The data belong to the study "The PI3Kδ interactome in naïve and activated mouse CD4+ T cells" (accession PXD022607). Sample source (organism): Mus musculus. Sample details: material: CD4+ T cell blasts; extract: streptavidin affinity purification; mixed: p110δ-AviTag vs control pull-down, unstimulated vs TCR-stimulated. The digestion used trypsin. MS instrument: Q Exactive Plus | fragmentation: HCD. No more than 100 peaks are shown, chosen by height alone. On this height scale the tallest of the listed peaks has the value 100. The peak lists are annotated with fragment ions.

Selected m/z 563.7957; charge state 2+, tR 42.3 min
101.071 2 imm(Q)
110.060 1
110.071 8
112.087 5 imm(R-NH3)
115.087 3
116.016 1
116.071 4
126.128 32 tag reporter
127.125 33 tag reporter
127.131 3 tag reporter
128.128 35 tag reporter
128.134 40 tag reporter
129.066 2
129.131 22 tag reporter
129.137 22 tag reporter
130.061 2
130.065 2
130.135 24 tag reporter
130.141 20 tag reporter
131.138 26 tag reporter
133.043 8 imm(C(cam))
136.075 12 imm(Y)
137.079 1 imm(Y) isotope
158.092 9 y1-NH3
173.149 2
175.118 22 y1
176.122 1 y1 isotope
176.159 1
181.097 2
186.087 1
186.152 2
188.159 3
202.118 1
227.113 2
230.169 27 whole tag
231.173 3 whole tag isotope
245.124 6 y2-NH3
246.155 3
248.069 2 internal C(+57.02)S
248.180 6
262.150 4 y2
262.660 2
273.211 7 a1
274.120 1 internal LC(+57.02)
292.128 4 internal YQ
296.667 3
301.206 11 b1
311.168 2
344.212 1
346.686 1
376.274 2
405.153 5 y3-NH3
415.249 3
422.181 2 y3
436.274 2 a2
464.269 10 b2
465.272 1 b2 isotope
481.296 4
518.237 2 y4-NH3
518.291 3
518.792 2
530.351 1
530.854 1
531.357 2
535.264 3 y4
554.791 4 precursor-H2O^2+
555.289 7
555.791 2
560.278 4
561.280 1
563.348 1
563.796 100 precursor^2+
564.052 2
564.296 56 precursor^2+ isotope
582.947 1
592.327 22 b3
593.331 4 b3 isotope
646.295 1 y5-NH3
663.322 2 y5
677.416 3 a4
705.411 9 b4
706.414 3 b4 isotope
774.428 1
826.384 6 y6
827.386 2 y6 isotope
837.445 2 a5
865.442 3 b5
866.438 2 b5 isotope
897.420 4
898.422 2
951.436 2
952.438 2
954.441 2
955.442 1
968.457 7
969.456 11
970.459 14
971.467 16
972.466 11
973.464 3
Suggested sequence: (+229.16)-AYQLC(+57.02)SR
Posterior probability: 0.99
PTMs: a TMT 6/10/11-plex tag on the N-terminus and carbamidomethylation on C5 | Molecular formula: C45[13C]4H80N13[15N]O14S | Theoretical neutral mass: 1125.5804 Da | Intensity explained: 79% | Backbone bonds with an ion: 6 of 6 | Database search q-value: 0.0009 | From protein: Kinesin-like protein KIF15 (Kif15, Q6P9L6) | Organism: Mus musculus | Measured neutral mass: 1125.577 Da | Residues the ladder does not order: none